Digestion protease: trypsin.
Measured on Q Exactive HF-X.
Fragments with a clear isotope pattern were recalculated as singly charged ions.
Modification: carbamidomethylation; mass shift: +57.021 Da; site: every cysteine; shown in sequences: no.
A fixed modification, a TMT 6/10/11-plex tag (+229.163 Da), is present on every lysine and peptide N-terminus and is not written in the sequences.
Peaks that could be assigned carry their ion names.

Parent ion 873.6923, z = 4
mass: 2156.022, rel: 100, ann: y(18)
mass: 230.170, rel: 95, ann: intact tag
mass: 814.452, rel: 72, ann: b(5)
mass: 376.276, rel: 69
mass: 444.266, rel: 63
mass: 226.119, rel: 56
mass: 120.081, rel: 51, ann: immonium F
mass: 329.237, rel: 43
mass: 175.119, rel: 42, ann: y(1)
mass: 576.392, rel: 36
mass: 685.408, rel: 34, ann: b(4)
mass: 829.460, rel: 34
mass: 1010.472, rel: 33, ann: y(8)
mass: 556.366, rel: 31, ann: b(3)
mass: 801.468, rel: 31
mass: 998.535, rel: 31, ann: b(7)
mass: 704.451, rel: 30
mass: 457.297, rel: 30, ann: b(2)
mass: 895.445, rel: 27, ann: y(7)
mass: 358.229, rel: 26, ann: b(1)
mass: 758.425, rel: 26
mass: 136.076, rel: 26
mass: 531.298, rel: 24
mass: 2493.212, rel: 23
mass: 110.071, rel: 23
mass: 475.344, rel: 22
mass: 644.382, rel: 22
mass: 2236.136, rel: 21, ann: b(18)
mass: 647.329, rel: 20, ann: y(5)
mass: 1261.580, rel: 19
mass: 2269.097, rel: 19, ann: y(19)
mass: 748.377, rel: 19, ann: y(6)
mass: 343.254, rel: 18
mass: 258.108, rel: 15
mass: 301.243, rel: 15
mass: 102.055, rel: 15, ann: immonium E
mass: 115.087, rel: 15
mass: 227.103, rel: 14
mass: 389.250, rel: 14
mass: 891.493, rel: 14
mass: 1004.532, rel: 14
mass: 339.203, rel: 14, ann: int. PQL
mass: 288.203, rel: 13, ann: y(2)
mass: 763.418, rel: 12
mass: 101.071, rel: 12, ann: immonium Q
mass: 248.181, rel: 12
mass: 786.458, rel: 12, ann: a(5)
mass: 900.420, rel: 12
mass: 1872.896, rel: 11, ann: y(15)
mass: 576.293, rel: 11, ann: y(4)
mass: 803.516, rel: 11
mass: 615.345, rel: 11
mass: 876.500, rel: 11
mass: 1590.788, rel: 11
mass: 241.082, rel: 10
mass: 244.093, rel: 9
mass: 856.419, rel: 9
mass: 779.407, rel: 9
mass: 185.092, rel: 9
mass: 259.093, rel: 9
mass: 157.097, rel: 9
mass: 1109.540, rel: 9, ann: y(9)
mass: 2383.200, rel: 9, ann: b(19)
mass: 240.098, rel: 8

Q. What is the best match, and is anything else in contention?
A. QVVEEPSPQLPADRFSPEFVDFTAQCLR [99%]

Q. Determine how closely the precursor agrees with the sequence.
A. The computed m/z is 873.6921; the error is therefore +0.2 ppm.